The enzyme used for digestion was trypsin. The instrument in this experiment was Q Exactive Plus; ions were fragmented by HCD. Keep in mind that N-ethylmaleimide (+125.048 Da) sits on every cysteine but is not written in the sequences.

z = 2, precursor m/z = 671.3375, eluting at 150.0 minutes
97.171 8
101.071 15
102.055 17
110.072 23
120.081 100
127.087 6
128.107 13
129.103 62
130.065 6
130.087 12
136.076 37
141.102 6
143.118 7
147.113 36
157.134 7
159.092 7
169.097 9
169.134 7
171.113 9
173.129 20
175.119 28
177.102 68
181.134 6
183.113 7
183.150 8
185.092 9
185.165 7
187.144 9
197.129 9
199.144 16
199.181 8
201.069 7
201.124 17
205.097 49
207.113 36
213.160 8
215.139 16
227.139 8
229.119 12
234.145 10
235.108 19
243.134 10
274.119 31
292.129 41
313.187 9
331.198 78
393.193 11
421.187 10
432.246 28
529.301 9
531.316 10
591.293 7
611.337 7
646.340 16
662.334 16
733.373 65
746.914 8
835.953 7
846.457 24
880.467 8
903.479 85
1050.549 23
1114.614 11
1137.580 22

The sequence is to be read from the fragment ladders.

The precursor, m/z 671.3375 with charge state 2+, has neutral mass 1340.660 Da.

Reading the y ions from the C-terminus, with water plus a proton (19.018) as the start:
y1 147.113: +128.095 = K
y2 234.145: +87.032 = S
y3 331.198: +97.053 = P
y4 432.246: +101.048 = T
y5 531.316: +99.070 = V
y6 646.340: +115.024 = D
y7 733.373: +87.033 = S
y8 846.457: +113.084 = L/I
y9 903.479: +57.022 = G
y10 1050.549: +147.070 = F
y11 1137.580: +87.031 = S
The whole peptide (MH+) lies 204.09 above the last y ion, matching maybe F + G; order not shown

Starting from a proton (1.007), the b series reads from the N-terminus:
b2 205.097: +204.090 = maybe F + G; order not shown
b3 292.129: +87.032 = S

What the steps support is [204.090 Da]SFGLSDVTPSK; they leave the rest open. Leu and Ile weigh the same, so both are written L.

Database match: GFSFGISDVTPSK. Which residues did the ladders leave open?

The gap of 204.090 is GF, calculated 204.090.
Total: 1340.661 Da calculated, 1340.660 Da from the precursor.

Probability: 99%
Ions assigned:
Imm-F 120.081
y9 903.479
y3 331.198
a2 177.102
y7 733.373
y1-H2O 129.103
b2 205.097
b3 292.129
FS-CO internal 207.113
y1 147.113
b3-H2O 274.119
y4 432.246
y8 846.457
y10 1050.549
y11 1137.580
IS-CO internal 173.129
FS internal 235.108
IS internal 201.124
precursor-H2O++ 662.334
y6 646.340
y1-NH3 130.087
b4-H2O 421.187
y5 531.316
y2 234.145
GI internal 171.113
y3-H2O 313.187
PS internal 185.092
GI-CO internal 143.118
b6-H2O 591.293
IS-H2O internal 183.113